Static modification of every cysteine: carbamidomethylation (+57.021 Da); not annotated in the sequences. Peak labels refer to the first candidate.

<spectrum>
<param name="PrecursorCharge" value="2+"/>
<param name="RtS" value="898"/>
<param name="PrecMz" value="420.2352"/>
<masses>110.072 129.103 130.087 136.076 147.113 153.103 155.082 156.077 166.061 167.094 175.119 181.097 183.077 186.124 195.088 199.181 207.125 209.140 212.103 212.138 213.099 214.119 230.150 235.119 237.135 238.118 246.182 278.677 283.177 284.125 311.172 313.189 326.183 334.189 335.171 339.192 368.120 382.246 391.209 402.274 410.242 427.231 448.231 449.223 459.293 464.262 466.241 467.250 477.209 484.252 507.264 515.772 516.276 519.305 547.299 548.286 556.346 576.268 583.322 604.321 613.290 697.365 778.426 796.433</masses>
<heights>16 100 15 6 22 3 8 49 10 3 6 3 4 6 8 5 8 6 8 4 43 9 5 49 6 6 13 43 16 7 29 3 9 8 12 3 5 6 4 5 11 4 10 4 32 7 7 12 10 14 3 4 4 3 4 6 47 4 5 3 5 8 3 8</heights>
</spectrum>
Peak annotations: 110.072 is immonium H; 129.103 is y1-H2O; 130.087 is y1-NH3; 147.113 is y1; 199.181 is a2; 246.182 is y2; 576.268 is b5-H2O; 613.290 is y5
Ranking:
  LIDDHVK (0.90)
Monoisotopic mass: 838.4549 Da
Precursor error: +1.2 ppm
Share of listed intensity explained: 23%
Observed mass: 838.456 Da
Order not shown by the fragments: D3-H5

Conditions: The sample originates from Moorella thermoacetica ATCC 39073. Sample conditions: strain: ATCC 39073. Protease used: trypsin. Mass spectrometer Orbitrap Fusion Lumos, fragmentation HCD.